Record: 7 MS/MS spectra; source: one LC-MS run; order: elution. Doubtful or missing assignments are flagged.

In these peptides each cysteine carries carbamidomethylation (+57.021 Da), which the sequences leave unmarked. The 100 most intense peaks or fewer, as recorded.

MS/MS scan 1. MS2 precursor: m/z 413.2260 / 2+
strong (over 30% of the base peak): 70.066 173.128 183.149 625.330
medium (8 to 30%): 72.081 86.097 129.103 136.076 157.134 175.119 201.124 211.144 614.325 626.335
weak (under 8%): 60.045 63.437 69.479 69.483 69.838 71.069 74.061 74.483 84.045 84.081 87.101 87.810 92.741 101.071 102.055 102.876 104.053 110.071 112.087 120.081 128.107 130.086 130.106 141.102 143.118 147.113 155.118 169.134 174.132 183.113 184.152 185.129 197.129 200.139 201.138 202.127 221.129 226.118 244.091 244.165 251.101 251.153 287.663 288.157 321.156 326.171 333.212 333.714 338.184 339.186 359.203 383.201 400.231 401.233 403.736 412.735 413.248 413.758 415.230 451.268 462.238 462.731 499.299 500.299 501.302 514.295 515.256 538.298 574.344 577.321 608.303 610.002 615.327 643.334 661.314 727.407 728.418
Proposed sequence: TVSSLYR
Reliability: 99%
Assignments: 60.045 immonium S | 72.081 immonium V | 74.061 a1 | 86.097 immonium L/I | 87.101 immonium L/I iso1 | 112.087 immonium R-NH3 | 136.076 immonium Y | 173.128 a2 | 174.132 a2 iso1 | 175.119 y1 | 183.113 b2-H2O | 201.124 b2 | 202.127 b2 iso1 | 288.157 b3 | 321.156 y2-NH3 | 338.184 y2 | 451.268 y3 | 538.298 y4 | 608.303 y5-NH3 | 625.330 y5 | 626.335 y5 iso1

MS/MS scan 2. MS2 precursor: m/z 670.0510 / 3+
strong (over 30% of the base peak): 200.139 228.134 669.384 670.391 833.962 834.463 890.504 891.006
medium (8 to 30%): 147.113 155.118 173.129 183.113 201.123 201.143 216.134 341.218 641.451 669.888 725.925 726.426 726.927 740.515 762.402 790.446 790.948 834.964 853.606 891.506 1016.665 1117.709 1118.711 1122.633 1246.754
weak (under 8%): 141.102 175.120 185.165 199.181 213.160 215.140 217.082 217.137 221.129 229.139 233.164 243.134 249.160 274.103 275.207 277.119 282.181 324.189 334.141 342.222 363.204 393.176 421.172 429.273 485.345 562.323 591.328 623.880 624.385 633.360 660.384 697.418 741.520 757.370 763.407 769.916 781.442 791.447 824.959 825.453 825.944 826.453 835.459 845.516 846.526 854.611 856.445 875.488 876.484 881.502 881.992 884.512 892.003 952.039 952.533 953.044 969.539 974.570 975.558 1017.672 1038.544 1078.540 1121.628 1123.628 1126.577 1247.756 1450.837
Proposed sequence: NLISEGFETYIVRPIKK with an M+1 precursor
Reliability: 99%
Assignments: 147.113 y1 | 173.129 int(IS-CO) | 183.113 int(IS-H2O) | 185.165 int(IV-CO) | 200.139 a2 | 201.123 int(IS) | 201.143 a2 iso1 | 213.160 int(IV) | 217.082 int(SE) | 228.134 b2 | 229.139 b2 iso1 | 274.103 int(SEG) | 275.207 y2 | 277.119 int(FE) | 324.189 b3-NH3 | 334.141 int(EGF) | 341.218 b3 | 342.222 b3 iso1 | 421.172 int(SEGF) | 485.345 y4 | 623.880 y10^2+ | 624.385 y10^2+ iso1 | 641.451 y5 | 697.418 y11^2+ | 725.925 y12^2+ | 726.426 y12^2+ iso1 | 726.927 y12^2+ iso2 | 740.515 y6 | 741.520 y6 iso1 | 781.442 y13-H2O^2+ | 790.446 y13^2+ | 790.948 y13^2+ iso1 | 791.447 y13^2+ iso2 | 824.959 y14-H2O^2+ | 825.453 y14-H2O^2+ iso1 | 833.962 y14^2+ | 834.463 y14^2+ iso1 | 834.964 y14^2+ iso2 | 835.459 y14^2+ iso3 | 853.606 y7 | 854.611 y7 iso1 | 881.502 y15-H2O^2+ | 881.992 y15-NH3^2+ | 890.504 y15^2+ | 891.006 y15^2+ iso1 | 891.506 y15^2+ iso2 | 892.003 y15^2+ iso3 | 1016.665 y8 | 1017.672 y8 iso1 | 1117.709 y9 | 1118.711 y9 iso1 | 1246.754 y10 | 1247.756 y10 iso1 | 1450.837 y12

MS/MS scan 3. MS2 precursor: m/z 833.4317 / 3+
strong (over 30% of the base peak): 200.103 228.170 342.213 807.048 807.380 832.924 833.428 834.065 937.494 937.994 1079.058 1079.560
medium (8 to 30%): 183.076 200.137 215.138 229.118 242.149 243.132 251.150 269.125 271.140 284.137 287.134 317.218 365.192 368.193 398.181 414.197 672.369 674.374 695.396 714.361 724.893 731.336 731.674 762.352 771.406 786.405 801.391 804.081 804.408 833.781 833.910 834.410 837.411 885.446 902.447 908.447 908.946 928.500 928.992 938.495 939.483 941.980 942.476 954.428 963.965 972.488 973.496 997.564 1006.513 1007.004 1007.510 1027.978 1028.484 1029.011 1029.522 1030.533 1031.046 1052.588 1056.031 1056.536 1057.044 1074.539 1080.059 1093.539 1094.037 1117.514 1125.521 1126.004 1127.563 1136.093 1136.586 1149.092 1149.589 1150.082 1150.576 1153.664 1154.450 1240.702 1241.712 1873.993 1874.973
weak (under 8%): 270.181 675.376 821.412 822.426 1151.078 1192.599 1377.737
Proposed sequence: AVVLPHQVVCLYDTDNPASIER with an M+2 precursor
Reliability: 90%
Other contenders: AQSVVEIEMDQTIIHQPTTLDK with an M+2 precursor 5%
Assignments, assuming the first: 270.181 b3 | 287.134 y2-NH3 | 672.369 y6 | 786.405 y7 | 1117.514 y10

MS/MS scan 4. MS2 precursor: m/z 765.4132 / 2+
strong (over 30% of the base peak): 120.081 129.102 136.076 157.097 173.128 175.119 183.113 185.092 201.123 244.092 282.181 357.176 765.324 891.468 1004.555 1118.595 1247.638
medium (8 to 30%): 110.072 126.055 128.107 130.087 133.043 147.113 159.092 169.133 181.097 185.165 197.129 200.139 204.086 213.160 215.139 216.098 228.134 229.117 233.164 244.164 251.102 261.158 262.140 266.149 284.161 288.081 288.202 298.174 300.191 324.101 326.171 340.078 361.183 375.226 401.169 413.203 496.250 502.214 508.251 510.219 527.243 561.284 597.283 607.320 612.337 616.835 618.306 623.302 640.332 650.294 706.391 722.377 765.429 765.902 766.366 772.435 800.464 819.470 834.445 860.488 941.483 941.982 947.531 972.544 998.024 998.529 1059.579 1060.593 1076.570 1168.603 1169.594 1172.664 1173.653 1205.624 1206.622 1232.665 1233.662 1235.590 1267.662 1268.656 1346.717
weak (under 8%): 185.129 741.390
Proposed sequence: NELLSSITTANPLR with an M+1 precursor
Reliability: 70%
Assignments: 175.119 y1 | 216.098 a2 | 244.092 b2 | 288.202 y2 | 357.176 b3 | 772.435 y7 | 941.483 b9-H2O | 972.544 y9 | 1059.579 y10 | 1172.664 y11

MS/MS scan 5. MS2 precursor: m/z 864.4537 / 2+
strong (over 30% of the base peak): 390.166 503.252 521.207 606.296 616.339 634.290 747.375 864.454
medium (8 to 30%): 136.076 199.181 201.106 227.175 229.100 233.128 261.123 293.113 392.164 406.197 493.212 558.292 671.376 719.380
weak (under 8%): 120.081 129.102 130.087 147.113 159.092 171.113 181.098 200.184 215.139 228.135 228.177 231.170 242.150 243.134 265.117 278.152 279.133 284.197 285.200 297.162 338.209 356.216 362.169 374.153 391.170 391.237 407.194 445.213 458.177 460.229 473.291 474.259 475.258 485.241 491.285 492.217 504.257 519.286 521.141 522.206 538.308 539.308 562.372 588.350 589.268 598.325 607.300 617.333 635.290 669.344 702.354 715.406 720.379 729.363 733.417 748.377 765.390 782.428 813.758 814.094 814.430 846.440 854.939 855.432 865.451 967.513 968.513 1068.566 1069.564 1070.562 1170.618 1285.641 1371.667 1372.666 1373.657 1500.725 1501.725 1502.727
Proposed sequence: IIGASDTTGQLMFLMK with an M+2 precursor
Reliability: 90%
Assignments: 120.081 immonium F | 129.102 y1-H2O | 130.087 y1-NH3 | 147.113 y1 | 199.181 a2 | 200.184 a2 iso1 | 227.175 b2 | 228.177 b2 iso1 | 261.123 y2-NH3 | 278.152 y2 | 284.197 b3 | 285.200 b3 iso1 | 391.237 y3 | 538.308 y4 | 539.308 y4 iso1 | 669.344 y5 | 765.390 y6-NH3 | 782.428 y6 | 854.939 prec-NH3^2+ | 967.513 y8 | 968.513 y8 iso1 | 1068.566 y9 | 1069.564 y9 iso1 | 1070.562 y9 iso2 | 1371.667 y12 | 1372.666 y12 iso1

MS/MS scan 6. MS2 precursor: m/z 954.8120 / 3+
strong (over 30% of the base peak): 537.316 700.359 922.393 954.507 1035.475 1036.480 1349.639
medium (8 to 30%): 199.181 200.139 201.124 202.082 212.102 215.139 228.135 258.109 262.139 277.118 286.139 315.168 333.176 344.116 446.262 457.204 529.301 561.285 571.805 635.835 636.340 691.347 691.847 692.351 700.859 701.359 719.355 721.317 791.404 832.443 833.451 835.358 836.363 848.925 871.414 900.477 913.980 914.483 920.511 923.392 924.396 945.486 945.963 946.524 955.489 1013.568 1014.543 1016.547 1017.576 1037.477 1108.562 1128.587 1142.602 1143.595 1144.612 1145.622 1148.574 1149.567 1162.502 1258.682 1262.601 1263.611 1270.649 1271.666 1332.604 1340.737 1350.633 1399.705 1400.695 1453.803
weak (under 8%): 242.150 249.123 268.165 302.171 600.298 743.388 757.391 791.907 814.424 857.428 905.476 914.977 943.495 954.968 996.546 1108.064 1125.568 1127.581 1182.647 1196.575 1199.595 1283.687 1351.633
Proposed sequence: SLTNLKENLEQEISNILSNCDLADK with an M+1 precursor
Reliability: 99%
Assignments: 200.139 int(NL-CO) | 201.124 b2 | 202.082 int(SN) | 215.139 int(LT) | 228.135 int(NL) | 258.109 int(EQ) | 262.139 y2 | 302.171 b3 | 315.168 y3-H2O | 333.176 y3 | 446.262 y4 | 529.301 b5 | 561.285 y5 | 571.805 b10^2+ | 635.835 b11^2+ | 636.340 b11^2+ iso1 | 691.347 b12-H2O^2+ | 691.847 b12-NH3^2+ | 692.351 b12-NH3^2+ iso1 | 700.359 b12^2+ | 700.859 b12^2+ iso1 | 701.359 b12^2+ iso2 | 721.317 y6 | 791.404 b14-H2O^2+ | 791.907 b14-H2O^2+ iso1 | 835.358 y7 | 836.363 y7 iso1 | 848.925 b15-NH3^2+ | 857.428 b15^2+ | 900.477 b8 | 905.476 b16-NH3^2+ | 913.980 b16^2+ | 914.483 b16^2+ iso1 | 922.393 y8 | 923.392 y8 iso1 | 924.396 y8 iso2 | 996.546 b9-NH3 | 1013.568 b9 | 1035.475 y9 | 1036.480 y9 iso1 | 1037.477 y9 iso2 | 1125.568 b10-NH3 | 1142.602 b10 | 1148.574 y10 | 1199.595 b21-H2O^2+ | 1262.601 y11 | 1263.611 y11 iso1 | 1270.649 b11 | 1332.604 y12-NH3 | 1349.639 y12 | 1350.633 y12 iso1 | 1351.633 y12 iso2 | 1399.705 b12

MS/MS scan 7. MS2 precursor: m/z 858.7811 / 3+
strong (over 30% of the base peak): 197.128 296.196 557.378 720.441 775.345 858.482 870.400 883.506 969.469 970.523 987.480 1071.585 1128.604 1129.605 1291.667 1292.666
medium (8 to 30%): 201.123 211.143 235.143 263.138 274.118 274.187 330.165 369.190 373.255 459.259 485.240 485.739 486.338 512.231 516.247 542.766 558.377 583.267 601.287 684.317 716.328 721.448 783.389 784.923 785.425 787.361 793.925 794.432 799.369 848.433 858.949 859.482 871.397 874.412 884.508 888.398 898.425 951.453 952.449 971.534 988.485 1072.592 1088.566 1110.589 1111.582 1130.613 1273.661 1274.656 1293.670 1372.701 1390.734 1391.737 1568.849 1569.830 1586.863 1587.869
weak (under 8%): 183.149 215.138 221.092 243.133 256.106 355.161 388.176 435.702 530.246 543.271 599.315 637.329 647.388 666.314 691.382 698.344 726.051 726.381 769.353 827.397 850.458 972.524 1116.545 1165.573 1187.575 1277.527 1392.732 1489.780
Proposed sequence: WSLEEAATVPVVYGTSYYALVVR with an M+1 precursor
Reliability: 99%
Assignments: 197.128 int(VP) | 201.123 int(SL) | 215.138 int(LE-CO) | 221.092 int(YG) | 235.143 int(VY-CO) | 243.133 int(LE) | 256.106 b2-H2O | 263.138 int(VY) | 274.118 b2 | 274.187 y2 | 296.196 int(VPV) | 330.165 int(SLE) | 369.190 b3-H2O | 373.255 y3 | 459.259 int(PVVY) | 486.338 y4 | 516.247 b4 | 557.378 y5 | 558.377 y5 iso1 | 637.329 y11-H2O^2+ | 716.328 b6 | 720.441 y6 | 721.448 y6 iso1 | 769.353 b7-H2O | 784.923 y14-H2O^2+ | 785.425 y14-NH3^2+ | 787.361 b7 | 793.925 y14^2+ | 794.432 y14^2+ iso1 | 870.400 b8-H2O | 871.397 b8-H2O iso1 | 883.506 y7 | 884.508 y7 iso1 | 888.398 b8 | 969.469 b9-H2O | 970.523 y8 | 971.534 y8 iso1 | 987.480 b9 | 988.485 b9 iso1 | 1071.585 y9 | 1072.592 y9 iso1 | 1110.589 y10-H2O | 1128.604 y10 | 1129.605 y10 iso1 | 1130.613 y10 iso2 | 1165.573 b11-H2O | 1273.661 y11-H2O | 1274.656 y11-H2O iso1 | 1291.667 y11 | 1292.666 y11 iso1 | 1293.670 y11 iso2 | 1372.701 y12-H2O | 1390.734 y12 | 1391.737 y12 iso1 | 1392.732 y12 iso2 | 1489.780 y13 | 1568.849 y14-H2O | 1569.830 y14-NH3 | 1586.863 y14 | 1587.869 y14 iso1

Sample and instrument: The sample analysed here came from Psylliodes chrysocephalus. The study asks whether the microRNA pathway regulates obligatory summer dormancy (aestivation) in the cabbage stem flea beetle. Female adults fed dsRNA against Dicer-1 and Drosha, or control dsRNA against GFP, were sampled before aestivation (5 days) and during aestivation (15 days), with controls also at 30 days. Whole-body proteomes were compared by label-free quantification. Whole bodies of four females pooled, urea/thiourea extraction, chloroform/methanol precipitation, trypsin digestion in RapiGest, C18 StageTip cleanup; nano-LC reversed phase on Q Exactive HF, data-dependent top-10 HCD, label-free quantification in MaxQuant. Sample details: material: whole body, adult females (pool of 4). Digest: trypsin. Fragmentation technique: HCD.